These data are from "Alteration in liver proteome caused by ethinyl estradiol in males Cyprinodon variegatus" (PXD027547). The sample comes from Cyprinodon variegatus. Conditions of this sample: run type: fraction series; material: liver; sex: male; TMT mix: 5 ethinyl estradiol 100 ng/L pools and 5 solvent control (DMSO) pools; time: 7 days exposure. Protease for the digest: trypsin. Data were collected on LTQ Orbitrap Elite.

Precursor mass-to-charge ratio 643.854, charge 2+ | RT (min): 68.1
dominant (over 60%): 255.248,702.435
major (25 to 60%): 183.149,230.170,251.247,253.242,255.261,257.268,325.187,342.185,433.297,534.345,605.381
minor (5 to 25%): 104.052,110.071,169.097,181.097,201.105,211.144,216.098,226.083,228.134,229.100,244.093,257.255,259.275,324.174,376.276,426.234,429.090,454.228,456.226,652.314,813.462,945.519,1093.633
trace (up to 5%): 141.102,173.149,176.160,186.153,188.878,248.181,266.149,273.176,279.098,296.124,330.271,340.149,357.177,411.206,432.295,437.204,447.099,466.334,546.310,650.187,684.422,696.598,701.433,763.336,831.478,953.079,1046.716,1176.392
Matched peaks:
* 702.435 = y5
* 230.170 = whole tag
* 325.187 = internal PIN
* 534.345 = y3
* 433.297 = y2
* 605.381 = y4
* 342.185 = b3
* 104.052 = imm. M
* 201.105 = a2
* 229.100 = b2
* 376.276 = y1
* 945.519 = y7
* 324.174 = b3-H2O
* 456.226 = b4
* 454.228 = internal PINE
* 813.462 = y6-H2O
* 831.478 = y6
* 357.177 = internal INE
* 684.422 = y5-H2O
Best candidate: MPINEPATGK[+229.1629]
Confidence: 99%
Mods: a TMT 6/10/11-plex tag on K10
Chemical formula: C53[13C]4H96N13[15N]O17S
Cleavages seen: 8 of 9
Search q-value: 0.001
Measured neutral mass: 1285.693 Da
Order not shown by the fragments: M1-P2